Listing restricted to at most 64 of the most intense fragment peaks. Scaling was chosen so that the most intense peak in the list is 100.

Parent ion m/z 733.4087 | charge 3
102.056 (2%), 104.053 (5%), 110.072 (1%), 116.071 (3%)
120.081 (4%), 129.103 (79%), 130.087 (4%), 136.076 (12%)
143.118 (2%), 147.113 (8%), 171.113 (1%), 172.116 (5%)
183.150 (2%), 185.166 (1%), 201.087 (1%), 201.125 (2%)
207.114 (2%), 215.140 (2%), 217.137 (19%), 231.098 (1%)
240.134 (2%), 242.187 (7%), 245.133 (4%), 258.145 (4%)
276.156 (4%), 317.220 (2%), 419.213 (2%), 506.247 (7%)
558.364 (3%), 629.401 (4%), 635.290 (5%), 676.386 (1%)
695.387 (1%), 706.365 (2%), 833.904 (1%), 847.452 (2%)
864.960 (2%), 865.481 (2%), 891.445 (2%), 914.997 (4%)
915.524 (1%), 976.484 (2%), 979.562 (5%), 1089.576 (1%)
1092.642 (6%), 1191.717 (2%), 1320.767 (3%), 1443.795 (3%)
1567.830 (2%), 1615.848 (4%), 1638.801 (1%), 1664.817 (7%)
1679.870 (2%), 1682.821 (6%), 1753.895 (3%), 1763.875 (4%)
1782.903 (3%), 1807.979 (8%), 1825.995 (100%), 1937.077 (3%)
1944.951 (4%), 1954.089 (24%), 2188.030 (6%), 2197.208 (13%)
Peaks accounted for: {"y1": 147.113, "y2": 276.156, "y3": 419.213, "y4": 506.247, "y5": 635.290, "y7": 847.452, "y8": 976.484, "y9": 1089.576, "y12": 1443.795, "y14": 1615.848, "y15 2+": 864.960, "y16": 1825.995, "y17": 1954.089, "b2": 245.133, "b12 2+": 676.386, "y1-H2O": 129.103, "y1-NH3": 130.087, "y2-H2O": 258.145, "y16-H2O": 1807.979, "y17-NH3": 1937.077, "b10-NH3": 1092.642, "a2": 217.137, "int LG-CO": 143.118, "int LG": 171.113, "int SE[Methyl]": 231.098, "int LK": 242.187, "E immonium": 102.056, "M immonium": 104.053}
Peptide: MLKPLGDRVVIELVESE[Methyl]EK
Confidence in the match: good
Also possible: none found
Calculated mass: 2197.2028 Da
Precursor error: +0.7 ppm
Bond coverage: 13 of 18
Protein match: Co-chaperonin GroES (groES, P28599)
Location: 1-19
Protein's organism: Bacillus subtilis
Precursor neutral mass: 2197.204 Da

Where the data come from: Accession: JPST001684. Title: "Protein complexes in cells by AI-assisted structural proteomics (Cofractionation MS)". Sample source (organism): Bacillus subtilis subsp. subtilis str. 168. Digestion enzyme: trypsin. Instrument = Q Exactive.